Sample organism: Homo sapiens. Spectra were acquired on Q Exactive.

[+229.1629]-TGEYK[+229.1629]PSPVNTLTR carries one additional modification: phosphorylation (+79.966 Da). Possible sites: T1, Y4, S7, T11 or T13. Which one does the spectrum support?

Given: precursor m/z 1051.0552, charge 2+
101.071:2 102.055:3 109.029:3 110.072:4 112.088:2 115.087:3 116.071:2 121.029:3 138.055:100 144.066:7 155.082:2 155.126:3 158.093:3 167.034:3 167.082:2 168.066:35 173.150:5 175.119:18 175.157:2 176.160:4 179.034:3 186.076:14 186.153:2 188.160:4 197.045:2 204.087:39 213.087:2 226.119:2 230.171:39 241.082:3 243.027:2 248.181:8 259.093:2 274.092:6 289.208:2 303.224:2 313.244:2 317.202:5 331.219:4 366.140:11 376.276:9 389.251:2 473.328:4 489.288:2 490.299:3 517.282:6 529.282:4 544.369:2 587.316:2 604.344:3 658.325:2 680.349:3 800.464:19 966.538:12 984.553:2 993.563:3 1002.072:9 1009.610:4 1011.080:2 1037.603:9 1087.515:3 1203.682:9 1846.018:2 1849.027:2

The site of modification is S7; the peptide is [+229.1629]-TGEYK[+229.1629]PS[+79.9663]PVNTLTR. With the modification on S7 there is a fit to b4 at 680.349 and b5 at 1037.603; with it on Y4 there is not. The observation of y4 at 490.299, y5 at 604.344 and y7 at 800.464 is consistent with S7 and inconsistent with T11. The signal assigned to b1 at 331.219, b3 at 517.282 and b5 at 1037.603 is compatible with S7 and not with T1.

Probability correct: 99%
Matched peaks: {"175.119": "y1", "389.251": "y3", "490.299": "y4", "604.344": "y5", "800.464": "y7", "331.219": "b1", "517.282": "b3", "680.349": "b4", "1037.603": "b5", "158.093": "y1-NH3", "587.316": "y5-NH3", "966.538": "y9-H3PO4", "1203.682": "b7-H3PO4", "303.224": "a1", "489.288": "a3", "1009.610": "a5", "1002.072": "precursor-H3PO4^2", "102.055": "Imm-E", "112.088": "Imm-R-NH3", "230.171": "whole tag"}